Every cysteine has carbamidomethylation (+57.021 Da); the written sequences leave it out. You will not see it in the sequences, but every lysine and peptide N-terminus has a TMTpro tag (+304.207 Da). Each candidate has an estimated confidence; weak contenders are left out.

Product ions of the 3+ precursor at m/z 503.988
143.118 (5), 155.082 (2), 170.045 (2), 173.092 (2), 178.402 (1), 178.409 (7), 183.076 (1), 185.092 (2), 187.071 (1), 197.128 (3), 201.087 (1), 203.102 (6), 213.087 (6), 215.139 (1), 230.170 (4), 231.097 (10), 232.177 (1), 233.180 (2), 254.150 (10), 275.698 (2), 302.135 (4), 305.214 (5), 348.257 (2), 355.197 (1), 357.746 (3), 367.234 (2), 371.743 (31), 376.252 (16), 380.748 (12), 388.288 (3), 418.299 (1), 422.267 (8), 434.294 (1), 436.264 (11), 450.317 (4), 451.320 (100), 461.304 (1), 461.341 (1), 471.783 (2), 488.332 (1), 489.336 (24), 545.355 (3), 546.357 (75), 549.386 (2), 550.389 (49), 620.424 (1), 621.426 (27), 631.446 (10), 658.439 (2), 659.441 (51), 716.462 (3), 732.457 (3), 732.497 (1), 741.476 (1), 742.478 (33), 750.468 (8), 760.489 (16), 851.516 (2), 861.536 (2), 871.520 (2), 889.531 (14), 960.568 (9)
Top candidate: ALGLTEAVK
Probability correct: 99%
Theoretical neutral mass: 1508.9423 Da; Bond coverage: 8 of 8; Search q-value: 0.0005; Measured neutral mass: 1508.942 Da; Order not fixed by the main ion series: none
What each peak is: internal-EA-28 (173.092), internal-EA-18 (183.076), internal-LT-18 (197.128), internal-EA (201.087), internal-TE-28 (203.102), internal-TE-18 (213.087), internal-LT (215.139), internal-TE (231.097), y2^2 (275.698), internal-TEA (302.135), intact tag (305.214), a1 (348.257), b1 (376.252), y1-17 (434.294), y1 (451.320), a2 (461.341), b2 (489.336), b3 (546.357), y2 (550.389), y3 (621.426), a4 (631.446), b4 (659.441), y4-18 (732.457), a5 (732.497), b5-18 (742.478), y4 (750.468), b5 (760.489), y5 (851.516), a6 (861.536), b6-18 (871.520), b6 (889.531), b7 (960.568)

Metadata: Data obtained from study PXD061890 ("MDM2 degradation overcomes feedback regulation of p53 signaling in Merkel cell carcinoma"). This sample is of Homo sapiens origin. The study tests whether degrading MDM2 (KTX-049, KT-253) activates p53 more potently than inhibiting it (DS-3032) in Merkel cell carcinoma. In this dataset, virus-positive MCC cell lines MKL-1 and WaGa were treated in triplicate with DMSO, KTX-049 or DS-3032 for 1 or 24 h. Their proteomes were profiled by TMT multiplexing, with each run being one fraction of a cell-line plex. The protein sample was treated with trypsin for digestion. These are HCD spectra acquired on Orbitrap Fusion Lumos.